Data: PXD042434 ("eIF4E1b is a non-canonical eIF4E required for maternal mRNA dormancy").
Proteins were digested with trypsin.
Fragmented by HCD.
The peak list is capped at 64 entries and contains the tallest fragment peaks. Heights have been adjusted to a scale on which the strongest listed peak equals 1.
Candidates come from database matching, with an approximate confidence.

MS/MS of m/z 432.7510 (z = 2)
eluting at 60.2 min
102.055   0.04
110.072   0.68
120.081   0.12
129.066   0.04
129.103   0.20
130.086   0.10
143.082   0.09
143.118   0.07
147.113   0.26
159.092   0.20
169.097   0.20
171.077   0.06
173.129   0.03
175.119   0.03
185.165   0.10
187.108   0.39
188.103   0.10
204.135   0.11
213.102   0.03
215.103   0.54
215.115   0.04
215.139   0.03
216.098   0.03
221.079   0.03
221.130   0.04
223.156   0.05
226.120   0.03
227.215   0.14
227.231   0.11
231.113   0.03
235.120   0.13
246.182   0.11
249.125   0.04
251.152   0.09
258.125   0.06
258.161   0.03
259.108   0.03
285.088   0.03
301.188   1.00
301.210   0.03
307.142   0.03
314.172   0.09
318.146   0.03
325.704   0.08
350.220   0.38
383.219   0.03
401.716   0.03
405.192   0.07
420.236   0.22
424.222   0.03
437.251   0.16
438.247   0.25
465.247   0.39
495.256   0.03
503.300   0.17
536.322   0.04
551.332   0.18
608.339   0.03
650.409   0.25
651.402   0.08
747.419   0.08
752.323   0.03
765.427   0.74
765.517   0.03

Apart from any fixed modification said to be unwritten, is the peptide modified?
No.

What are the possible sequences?
VDVLHPGK
Reliability: firm, 99%

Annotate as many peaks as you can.
* 110.072 = immonium H
* 129.103 = y1-H2O
* 130.086 = y1-NH3
* 147.113 = y1
* 187.108 = a2
* 204.135 = y2
* 215.103 = b2
* 223.156 = int(LH-CO)
* 235.120 = int(HP)
* 251.152 = int(LH)
* 301.188 = y3
* 314.172 = b3
* 325.704 = y6++
* 350.220 = int(VLH)
* 383.219 = y7++
* 420.236 = y4-H2O
* 438.247 = y4
* 465.247 = int(DVLH)
* 551.332 = y5
* 747.419 = y7-H2O
* 765.427 = y7

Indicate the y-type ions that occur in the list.
y1, y2, y3, y4, y5, y6 and y7.

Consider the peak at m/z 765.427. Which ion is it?
The peak at m/z 765.427 is assigned to y7, which represents the last 7 residues (DVLHPGK), charge 1+.

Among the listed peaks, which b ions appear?
b2 and b3.

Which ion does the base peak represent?
The annotation at m/z 301.188 is y3, which stands for the last 3 residues (PGK), charge 1+.